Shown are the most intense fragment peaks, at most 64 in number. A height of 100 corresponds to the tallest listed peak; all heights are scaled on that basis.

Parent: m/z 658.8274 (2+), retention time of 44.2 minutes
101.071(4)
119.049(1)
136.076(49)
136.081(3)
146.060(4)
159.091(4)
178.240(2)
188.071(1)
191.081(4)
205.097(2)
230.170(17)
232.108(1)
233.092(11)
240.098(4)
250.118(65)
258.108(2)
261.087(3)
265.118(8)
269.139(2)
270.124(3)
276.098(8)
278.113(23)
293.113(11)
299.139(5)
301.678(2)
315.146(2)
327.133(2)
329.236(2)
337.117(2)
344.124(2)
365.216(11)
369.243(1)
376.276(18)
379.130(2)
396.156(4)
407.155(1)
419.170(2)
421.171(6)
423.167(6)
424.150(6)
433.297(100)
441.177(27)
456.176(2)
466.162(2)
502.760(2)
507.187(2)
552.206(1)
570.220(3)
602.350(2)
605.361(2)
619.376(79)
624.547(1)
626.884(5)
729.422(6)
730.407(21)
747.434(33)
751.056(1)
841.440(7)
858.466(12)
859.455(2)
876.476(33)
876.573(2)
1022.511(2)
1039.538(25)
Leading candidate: NYYEQWGK[+229.1629] 99%
Theoretical neutral mass: 1315.6400 Da
Bond coverage: 6 of 7
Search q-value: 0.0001
Protein match: Heterogeneous nuclear ribonucleoproteins A2/B1 (HNRNPA2B1, A0ABI7XMH4)
Residues: 130-137
Precursor neutral mass: 1315.640 Da
Fragment annotation: 101.071 = immonium Q | 136.076 = immonium Y | 159.091 = immonium W | 230.170 = intact tag | 240.098 = internal EQ-H2O | 250.118 = a2 | 258.108 = internal EQ | 261.087 = b2-NH3 | 265.118 = internal YE-CO | 278.113 = b2 | 293.113 = internal YE | 299.139 = internal YY-CO | 315.146 = internal QW | 327.133 = internal YY | 376.276 = y1 | 421.171 = internal YEQ | 423.167 = b3-H2O | 424.150 = b3-NH3 | 433.297 = y2 | 441.177 = b3 | 456.176 = internal YYE | 552.206 = b4-H2O | 570.220 = b4 | 602.350 = y3-NH3 | 619.376 = y3 | 729.422 = y4-H2O | 730.407 = y4-NH3 | 747.434 = y4 | 858.466 = y5-H2O | 859.455 = y5-NH3 | 876.476 = y5 | 1022.511 = y6-NH3 | 1039.538 = y6

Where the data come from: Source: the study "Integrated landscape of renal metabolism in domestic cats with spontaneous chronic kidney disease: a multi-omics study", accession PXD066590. Sampled organism(s): Felis catus. Conditions of this sample: material: kidney medulla. Proteins were cut into peptides with trypsin. The experiment used Orbitrap Fusion Lumos as its mass spectrometer.